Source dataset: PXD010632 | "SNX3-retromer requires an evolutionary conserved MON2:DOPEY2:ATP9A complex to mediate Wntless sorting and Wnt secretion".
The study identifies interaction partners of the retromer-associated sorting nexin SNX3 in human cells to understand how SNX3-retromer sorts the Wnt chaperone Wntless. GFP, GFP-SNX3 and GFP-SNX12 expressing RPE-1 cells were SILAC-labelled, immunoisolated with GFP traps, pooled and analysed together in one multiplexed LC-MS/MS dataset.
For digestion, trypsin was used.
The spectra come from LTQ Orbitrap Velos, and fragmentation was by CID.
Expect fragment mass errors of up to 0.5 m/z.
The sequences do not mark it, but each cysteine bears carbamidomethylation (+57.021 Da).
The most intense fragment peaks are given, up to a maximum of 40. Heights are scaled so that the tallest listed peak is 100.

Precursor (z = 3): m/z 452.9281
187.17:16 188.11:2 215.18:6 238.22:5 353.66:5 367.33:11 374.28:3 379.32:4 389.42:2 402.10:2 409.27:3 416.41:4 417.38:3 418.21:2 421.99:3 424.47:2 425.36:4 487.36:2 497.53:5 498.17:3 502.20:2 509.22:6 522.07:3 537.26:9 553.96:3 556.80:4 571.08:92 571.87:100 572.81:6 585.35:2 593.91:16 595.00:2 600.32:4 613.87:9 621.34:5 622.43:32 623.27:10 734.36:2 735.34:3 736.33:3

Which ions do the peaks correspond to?
y2 238.22, y5 509.22, y7 736.33, y10++ 537.26, y11++ 593.91, y12++ 622.43, b6 621.34, b7 734.36, y3 or b4-H2O 367.33

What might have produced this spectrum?
- LGITHVLNAAEGR(+6.02) (confident, 99%)

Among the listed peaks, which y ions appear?
y2, y5, y7, y10, y11 and y12.

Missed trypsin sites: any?
Zero missed sites.